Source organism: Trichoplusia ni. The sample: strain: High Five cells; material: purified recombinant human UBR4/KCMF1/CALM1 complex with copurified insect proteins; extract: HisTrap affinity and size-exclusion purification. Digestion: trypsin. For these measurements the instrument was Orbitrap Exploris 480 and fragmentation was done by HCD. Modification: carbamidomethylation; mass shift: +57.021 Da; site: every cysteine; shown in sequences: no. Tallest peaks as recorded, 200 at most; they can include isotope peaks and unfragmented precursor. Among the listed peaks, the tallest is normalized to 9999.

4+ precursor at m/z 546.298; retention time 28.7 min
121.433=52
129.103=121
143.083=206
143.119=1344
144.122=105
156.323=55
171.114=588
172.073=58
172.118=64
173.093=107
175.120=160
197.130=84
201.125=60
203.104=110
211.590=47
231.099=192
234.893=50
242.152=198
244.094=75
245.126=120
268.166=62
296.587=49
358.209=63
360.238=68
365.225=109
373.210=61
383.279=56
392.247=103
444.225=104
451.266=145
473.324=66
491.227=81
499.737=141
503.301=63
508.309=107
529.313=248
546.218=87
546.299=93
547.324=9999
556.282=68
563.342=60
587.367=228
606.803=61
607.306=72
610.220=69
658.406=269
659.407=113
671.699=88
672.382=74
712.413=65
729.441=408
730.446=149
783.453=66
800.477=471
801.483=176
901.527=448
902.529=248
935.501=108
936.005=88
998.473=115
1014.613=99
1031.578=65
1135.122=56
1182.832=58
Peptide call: AVAAGNANKQDQLTAAANLGRK
Match confidence: high
Intensity explained: 33%
Protein match: Talin-1 isoform X1 (LOC113499982, A0A7E5W6Y1)
Location: 2791-2812
Protein's organism: Trichoplusia ni
Marked peaks: 129.103: y1-H2O, 143.083: AA internal, 143.119: a2, 144.122: a2+i, 171.114: b2, 172.073: GN internal, 172.118: b2+i, 173.093: TA internal, 242.152: b3, 244.094: QD internal, 360.238: y3, 365.225: y7²⁺, 451.266: y9²⁺, 473.324: y4, 546.299: precursor⁴⁺, 587.367: y5, 658.406: y6, 659.407: y6+i, 712.413: y7-NH3, 729.441: y7, 730.446: y7+i, 783.453: y8-NH3, 800.477: y8, 801.483: y8+i, 901.527: y9, 902.529: y9+i, 935.501: y18²⁺, 936.005: y18²⁺+i, 1014.613: y10